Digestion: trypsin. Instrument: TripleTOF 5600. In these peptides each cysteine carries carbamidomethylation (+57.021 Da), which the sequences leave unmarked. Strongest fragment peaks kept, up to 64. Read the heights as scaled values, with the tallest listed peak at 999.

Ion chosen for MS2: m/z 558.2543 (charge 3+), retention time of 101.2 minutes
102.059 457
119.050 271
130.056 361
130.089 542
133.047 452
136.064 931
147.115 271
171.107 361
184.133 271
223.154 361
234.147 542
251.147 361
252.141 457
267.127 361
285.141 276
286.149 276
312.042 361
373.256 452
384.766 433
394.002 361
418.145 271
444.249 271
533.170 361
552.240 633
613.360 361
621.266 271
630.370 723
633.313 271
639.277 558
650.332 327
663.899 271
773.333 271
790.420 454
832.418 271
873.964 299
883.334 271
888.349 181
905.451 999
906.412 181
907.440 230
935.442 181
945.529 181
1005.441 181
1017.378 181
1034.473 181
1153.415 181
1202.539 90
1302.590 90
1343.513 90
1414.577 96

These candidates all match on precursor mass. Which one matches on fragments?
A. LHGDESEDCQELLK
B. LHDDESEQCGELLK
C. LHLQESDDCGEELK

Option A.

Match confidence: 0.99
Fragment assignments:
m/z 147.12: y1
m/z 223.15: a2
m/z 251.15: b2
m/z 552.24: b5
m/z 613.36: y5-NH3
m/z 621.27: b6-H2O
m/z 630.37: y5
m/z 639.28: b6
m/z 790.42: y6
m/z 883.33: b8
m/z 905.45: y7
m/z 1034.47: y8
m/z 1153.42: b10-H2O